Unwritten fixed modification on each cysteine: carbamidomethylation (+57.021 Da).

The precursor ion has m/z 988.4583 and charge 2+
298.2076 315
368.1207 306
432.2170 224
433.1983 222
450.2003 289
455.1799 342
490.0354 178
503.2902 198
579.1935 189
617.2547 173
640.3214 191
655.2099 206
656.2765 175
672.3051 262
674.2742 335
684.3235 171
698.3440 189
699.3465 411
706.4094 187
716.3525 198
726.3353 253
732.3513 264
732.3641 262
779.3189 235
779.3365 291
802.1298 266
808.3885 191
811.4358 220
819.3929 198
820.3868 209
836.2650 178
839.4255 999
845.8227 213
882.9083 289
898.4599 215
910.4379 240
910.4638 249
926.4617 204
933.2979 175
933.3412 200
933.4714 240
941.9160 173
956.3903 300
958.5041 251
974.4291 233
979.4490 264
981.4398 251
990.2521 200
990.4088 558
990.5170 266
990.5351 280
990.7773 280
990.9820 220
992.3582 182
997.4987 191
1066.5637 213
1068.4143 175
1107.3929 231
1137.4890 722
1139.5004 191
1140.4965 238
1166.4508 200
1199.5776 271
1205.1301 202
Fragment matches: 503.29 y4, 732.36 y6 +ND, 819.39 y7 +S, 1137.49 y10 +ASC, 882.91 y16(2+), 455.18 b4, 726.34 b7 +GTL, 839.43 b8 +I, 910.46 b9 +A, 997.50 b10 +S, 1139.50 b11-H2O, 1140.50 b11-NH3, 698.34 a7, 979.45 precursor-H2O(2+)
First choice: PNQDGTLIASCSNDQTVR
Estimated confidence: almost certain, 99%
Elemental formula: C78H130N26O32S
Monoisotopic mass: 1974.9065 Da
Species: Homo sapiens
Precursor neutral mass: 1974.902 Da

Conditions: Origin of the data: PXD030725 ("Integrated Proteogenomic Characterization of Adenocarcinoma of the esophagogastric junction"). Sampled organism(s): Homo sapiens. Sample details: material: esophagogastric junction tissue. Protease for the digest: trypsin. The instrument was autoflex.